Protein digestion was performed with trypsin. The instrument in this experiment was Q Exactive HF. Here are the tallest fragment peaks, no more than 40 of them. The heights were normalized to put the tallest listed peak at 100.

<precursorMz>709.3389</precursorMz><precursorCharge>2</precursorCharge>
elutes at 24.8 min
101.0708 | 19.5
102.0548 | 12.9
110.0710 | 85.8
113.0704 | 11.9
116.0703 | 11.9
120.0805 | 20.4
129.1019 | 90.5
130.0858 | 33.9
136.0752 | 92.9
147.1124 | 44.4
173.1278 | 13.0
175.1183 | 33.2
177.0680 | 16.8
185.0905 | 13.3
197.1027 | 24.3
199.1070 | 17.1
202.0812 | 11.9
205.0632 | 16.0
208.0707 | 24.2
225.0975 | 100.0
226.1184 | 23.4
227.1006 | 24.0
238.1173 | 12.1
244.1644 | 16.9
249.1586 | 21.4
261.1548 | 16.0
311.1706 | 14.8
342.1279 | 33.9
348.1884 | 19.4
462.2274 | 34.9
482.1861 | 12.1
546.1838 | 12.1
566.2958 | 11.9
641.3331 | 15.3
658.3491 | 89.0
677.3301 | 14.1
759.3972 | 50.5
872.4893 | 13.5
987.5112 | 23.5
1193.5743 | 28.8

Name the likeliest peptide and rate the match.
M[Oxidation]GPEDITPVNSNK 0.90

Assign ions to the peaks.
102.0548 immonium E
129.1019 y1-H2O
130.0858 y1-NH3
147.1124 y1
177.0680 a2
205.0632 b2
238.1173 b3-CH4SO
261.1548 y2
311.1706 internal-PVN
342.1279 internal-PED
348.1884 y3
462.2274 y4
482.1861 b5-CH4SO
546.1838 b5
658.3491 y6
677.3301 parent-CH4SO²⁺
759.3972 y7
872.4893 y8
987.5112 y9

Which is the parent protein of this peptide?
Protein LDB19 (LDB19, Q12502), residues 613 to 625.

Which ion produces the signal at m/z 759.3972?
The peak at m/z 759.3972 is assigned to y7, which represents the last 7 residues (TPVNSNK), charge 1+.